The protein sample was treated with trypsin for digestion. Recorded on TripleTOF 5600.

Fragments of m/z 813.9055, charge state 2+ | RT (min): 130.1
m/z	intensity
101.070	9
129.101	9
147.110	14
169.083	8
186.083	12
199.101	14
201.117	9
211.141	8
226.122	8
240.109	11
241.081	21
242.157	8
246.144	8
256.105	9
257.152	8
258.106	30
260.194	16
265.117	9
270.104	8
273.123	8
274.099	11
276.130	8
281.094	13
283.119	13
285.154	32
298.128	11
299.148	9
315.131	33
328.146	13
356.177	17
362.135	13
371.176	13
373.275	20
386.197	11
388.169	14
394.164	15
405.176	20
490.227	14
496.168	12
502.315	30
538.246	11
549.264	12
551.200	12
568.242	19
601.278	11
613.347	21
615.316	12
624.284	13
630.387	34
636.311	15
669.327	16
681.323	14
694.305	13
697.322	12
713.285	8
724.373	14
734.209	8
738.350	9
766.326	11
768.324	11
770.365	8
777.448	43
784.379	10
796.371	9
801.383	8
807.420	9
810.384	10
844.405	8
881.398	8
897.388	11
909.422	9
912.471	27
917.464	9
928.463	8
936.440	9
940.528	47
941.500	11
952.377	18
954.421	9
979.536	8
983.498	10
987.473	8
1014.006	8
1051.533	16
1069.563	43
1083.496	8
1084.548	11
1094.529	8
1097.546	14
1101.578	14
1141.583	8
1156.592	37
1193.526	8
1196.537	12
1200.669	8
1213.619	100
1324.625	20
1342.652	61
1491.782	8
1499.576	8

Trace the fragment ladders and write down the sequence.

The precursor has m/z 813.9055 and charge 2+, which gives a neutral mass of 1625.796 Da.

Reading the y ions from the C-terminus, with water plus a proton (19.018) as the start:
y1 147.110: +128.092 = K
y2 260.194: +113.084 = L/I
y3 373.275: +113.081 = L/I
y4 502.315: +129.040 = E
y5 630.387: +128.072 = Q
y6 777.448: +147.061 = F
y7 940.528: +163.080 = Y
y8 1069.563: +129.035 = E
y9 1156.592: +87.029 = S
y10 1213.619: +57.027 = G
y11 1342.652: +129.033 = E
Step from the final y ion to the whole peptide (MH+): 284.15 = maybe Q + R; order not shown

The steps fix [gap 284.15]EGSEYFQELLK, where a mass stands for residues that they leave open. Any L could be I.

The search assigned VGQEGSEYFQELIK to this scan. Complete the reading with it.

VGQ accounts for the 284.15 gap (calc. 284.148).
Calculated mass 1625.794 Da; observed 1625.796 Da.

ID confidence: almost certain, 99%
Annotation: {"imm Q": 101.070, "a2": 129.101, "y1": 147.110, "y2": 260.194, "b3": 285.154, "int GQE": 315.131, "y3": 373.275, "int FQE": 405.176, "y4": 502.315, "int EYFQ": 568.242, "y5-NH3": 613.347, "y5": 630.387, "y6": 777.448, "y7": 940.528, "y8-H2O": 1051.533, "y8": 1069.563, "y9": 1156.592, "y10": 1213.619, "y11-H2O": 1324.625, "y11": 1342.652}